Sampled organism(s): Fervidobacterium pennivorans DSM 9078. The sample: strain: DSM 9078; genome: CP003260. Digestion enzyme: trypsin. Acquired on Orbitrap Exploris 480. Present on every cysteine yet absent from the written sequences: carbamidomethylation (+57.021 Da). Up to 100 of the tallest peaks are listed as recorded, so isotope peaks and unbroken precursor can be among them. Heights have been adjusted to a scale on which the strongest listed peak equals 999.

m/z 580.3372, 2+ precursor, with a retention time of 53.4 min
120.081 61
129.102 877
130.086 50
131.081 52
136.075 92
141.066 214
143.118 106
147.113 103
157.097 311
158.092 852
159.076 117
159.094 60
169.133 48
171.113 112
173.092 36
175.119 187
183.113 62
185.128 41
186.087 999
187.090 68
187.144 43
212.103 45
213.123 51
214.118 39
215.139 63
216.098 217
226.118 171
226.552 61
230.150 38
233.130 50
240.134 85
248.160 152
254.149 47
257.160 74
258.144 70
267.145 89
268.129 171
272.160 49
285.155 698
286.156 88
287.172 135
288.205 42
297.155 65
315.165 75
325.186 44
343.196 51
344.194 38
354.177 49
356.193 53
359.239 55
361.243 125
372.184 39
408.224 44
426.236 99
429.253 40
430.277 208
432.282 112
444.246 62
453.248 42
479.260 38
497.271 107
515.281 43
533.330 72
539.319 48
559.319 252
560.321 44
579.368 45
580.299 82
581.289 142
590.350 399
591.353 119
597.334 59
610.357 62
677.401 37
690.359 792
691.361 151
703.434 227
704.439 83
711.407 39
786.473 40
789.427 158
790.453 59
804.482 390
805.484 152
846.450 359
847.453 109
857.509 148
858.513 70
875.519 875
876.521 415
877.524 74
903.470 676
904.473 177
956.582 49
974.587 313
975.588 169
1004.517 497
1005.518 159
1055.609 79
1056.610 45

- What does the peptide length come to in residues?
  Length: 12 residues.

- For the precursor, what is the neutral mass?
  1158.660 Da, found by subtracting 1.00728 from the m/z and multiplying the difference by 2.

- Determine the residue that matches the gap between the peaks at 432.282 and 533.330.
  The spacing comes out at 101.048. That corresponds to threonine (T), residue mass 101.048.

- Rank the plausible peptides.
  NAVATLGTALTK (firm, 99%)

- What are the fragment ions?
  y(1) 147.113, y(2) 248.160, y(3) 361.243, y(4) 432.282, y(5) 533.330, y(6) 590.350, y(7) 703.434, y(8) 804.482, y(9) 875.519, y(10) 974.587, b(2) 186.087, b(3) 285.155, b(4) 356.193, y(1)-H2O 129.102, y(1)-NH3 130.086, y(2)-H2O 230.150, y(8)-H2O 786.473, y(9)-H2O 857.509, y(9)-H2O++ 429.253, y(10)-H2O 956.582, b(3)-H2O 267.145, b(3)-NH3 268.129, a(2) 158.092, a(3) 257.160, GT-CO internal 131.081, GT-H2O internal 141.066, AV-CO internal 143.118, GT internal 159.076, AV internal 171.113, AT internal 173.092, AL internal 185.128, TL-CO internal 187.144, TL internal 215.139, VAT-H2O internal 254.149, VAT internal 272.160, AVAT internal 343.196, a(2) M+1 159.094, b(2) M+1 187.090, b(3) M+1 286.156, y(6) M+1 591.353, y(7) M+1 704.439, y(8) M+1 805.484, y(9)-H2O M+1 858.513, y(9) M+1 876.521, y(9) M+2 877.524, y(10) M+1 975.588

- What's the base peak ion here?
  The ion observed at m/z 186.087 is b(2). It represents the first 2 residues (NA), charge 1+.